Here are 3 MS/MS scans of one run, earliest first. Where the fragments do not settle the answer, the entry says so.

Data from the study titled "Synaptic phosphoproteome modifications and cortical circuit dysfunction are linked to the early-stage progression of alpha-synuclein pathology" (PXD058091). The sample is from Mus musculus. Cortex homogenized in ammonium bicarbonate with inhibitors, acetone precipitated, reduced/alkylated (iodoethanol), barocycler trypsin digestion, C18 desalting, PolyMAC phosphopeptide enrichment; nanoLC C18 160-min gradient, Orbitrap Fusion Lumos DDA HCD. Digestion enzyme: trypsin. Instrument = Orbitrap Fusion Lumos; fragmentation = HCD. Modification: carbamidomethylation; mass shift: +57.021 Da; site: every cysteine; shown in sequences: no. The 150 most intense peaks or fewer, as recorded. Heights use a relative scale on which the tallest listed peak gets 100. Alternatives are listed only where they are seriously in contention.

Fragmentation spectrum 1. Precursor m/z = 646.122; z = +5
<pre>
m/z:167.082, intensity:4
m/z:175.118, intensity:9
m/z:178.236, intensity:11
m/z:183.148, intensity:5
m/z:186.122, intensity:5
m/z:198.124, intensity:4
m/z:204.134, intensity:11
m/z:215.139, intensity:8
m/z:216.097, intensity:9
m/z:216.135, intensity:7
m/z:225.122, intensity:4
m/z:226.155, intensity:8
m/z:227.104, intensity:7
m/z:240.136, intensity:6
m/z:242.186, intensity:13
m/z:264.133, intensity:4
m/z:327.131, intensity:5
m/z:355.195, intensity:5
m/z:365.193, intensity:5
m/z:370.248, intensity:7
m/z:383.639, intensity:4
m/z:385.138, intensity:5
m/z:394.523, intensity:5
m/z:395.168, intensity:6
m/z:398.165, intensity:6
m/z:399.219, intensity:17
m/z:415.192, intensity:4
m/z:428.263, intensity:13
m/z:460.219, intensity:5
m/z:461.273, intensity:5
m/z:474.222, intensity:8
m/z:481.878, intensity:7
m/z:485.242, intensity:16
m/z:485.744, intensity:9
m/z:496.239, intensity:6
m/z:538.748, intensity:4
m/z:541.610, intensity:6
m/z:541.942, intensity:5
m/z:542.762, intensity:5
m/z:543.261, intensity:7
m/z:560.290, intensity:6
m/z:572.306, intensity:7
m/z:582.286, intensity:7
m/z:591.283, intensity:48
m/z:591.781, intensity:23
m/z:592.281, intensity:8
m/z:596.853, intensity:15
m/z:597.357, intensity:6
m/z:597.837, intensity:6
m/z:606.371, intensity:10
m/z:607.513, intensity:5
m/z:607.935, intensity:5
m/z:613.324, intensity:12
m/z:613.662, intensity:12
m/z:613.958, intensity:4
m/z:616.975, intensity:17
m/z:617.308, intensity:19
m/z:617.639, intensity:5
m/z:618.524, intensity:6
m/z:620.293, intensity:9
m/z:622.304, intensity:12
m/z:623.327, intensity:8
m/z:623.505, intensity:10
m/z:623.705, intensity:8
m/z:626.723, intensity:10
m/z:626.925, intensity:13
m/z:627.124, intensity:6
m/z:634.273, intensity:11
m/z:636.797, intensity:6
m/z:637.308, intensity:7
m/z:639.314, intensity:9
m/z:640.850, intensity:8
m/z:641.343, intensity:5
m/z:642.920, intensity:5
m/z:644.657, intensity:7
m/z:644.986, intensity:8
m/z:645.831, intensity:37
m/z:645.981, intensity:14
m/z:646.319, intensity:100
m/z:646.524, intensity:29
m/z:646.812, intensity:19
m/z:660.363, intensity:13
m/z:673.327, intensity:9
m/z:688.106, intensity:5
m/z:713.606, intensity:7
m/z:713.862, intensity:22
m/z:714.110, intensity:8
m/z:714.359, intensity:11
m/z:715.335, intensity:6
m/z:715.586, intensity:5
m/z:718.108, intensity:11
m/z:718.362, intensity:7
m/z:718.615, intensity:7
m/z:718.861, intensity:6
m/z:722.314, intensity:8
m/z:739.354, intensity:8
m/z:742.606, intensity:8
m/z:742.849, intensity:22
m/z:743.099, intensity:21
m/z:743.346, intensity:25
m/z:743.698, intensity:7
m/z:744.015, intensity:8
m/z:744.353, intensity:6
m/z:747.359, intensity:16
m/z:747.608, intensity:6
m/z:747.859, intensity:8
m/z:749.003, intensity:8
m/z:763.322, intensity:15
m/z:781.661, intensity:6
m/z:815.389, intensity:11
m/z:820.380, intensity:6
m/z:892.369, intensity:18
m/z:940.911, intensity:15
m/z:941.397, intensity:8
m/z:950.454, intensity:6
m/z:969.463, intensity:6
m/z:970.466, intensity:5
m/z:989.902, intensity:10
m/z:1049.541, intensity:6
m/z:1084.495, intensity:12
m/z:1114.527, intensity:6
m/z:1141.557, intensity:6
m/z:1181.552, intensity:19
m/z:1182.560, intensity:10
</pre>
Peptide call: LKQS[+79.9663]QAQSKPTTPEKAELPN[+0.9840]GDHAQSGLGK - weak
Peak identities: y2-H2O at 186.12 | y2 at 204.13 | b2 at 242.19 | b3 at 370.25 | internal-PN[+0.9840]GD at 385.14 | y12+++ at 394.52 | y8++ at 399.22 | internal-QAQS at 415.19 | y5 at 461.27 | y10++ at 485.24 | y10++ isotope at 485.74 | y16+++ at 541.61 | y16+++ isotope at 541.94 | y11++ at 542.76 | y11++ isotope at 543.26 | y6-NH3 at 572.31 | y12-H2O++ at 582.29 | y12++ at 591.28 | y12++ isotope at 591.78 | y12++ 2nd isotope at 592.28 | y18+++ at 616.98 | y18+++ isotope at 617.31 | y18+++ 2nd isotope at 617.64 | y29^5 at 623.51 | y29^5 isotope at 623.71 | b11++ at 639.31 | b12-H3PO4++ at 640.85 | y7 at 660.36 | y15-NH3++ at 739.35 | y10 at 969.46 | y10 isotope at 970.47 | y11 at 1084.50 | y12 at 1181.55 | y12 isotope at 1182.56

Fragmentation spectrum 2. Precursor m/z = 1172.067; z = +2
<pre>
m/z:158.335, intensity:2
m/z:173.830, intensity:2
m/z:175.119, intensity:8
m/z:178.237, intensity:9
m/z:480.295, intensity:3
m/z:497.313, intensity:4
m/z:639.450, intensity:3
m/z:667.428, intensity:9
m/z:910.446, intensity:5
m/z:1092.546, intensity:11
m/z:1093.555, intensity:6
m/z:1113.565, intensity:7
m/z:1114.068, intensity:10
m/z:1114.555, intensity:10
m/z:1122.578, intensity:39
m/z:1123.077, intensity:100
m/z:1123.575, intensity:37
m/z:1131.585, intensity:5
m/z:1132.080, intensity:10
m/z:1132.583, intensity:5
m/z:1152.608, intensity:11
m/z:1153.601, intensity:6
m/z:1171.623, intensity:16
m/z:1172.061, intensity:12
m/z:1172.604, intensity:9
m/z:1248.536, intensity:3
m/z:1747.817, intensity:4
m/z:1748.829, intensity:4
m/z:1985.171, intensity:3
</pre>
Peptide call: IMAPPERDLS[+79.9663]PSEGDVAPPKR isolated at M+1 - strong
Peak identities: y1 at 175.12 | y4-NH3 at 480.30 | y4 at 497.31 | y6 at 667.43 | b8 at 910.45 | b10-H3PO4 at 1092.55 | b10-H3PO4 isotope at 1093.56 | precursor-H3PO4++ at 1122.58 | precursor-H3PO4++ isotope at 1123.08 | precursor-H3PO4++ 2nd isotope at 1123.58 | y11 at 1152.61 | y11 isotope at 1153.60 | b17-H3PO4 at 1747.82 | b17-H3PO4 isotope at 1748.83

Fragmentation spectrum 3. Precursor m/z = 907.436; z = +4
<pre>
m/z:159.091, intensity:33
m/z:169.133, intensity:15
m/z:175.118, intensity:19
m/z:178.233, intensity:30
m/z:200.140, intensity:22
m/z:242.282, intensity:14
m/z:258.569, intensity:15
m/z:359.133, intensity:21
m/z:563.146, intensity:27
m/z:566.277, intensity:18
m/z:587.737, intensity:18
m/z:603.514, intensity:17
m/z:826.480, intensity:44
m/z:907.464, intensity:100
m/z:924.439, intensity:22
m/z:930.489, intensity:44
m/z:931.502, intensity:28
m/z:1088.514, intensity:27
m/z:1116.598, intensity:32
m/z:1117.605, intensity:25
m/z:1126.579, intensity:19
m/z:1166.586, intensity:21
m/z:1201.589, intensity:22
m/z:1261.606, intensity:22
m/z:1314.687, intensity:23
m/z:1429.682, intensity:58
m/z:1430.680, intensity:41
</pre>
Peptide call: TGSESSRPNTALLDPSS[+79.9663]PEFSAVVSVGDWLQAIK isolated at M+1 - weak; else TGSESSRPNTALLDPS[+79.9663]SPEFSAVVSVGDWLQAIK isolated at M+1 - very weak; else TGSESSRPNTALLDPSSPEFS[+79.9663]AVVSVGDWLQAIK isolated at M+1 - very weak
Peak identities for the leading candidate: immonium W at 159.09 | internal-GDW at 359.13 | y8 at 930.49 | b11 at 1088.51 | y10 at 1116.60 | y10 isotope at 1117.61 | b12 at 1201.59 | b13 at 1314.69 | b14 at 1429.68 | b14 isotope at 1430.68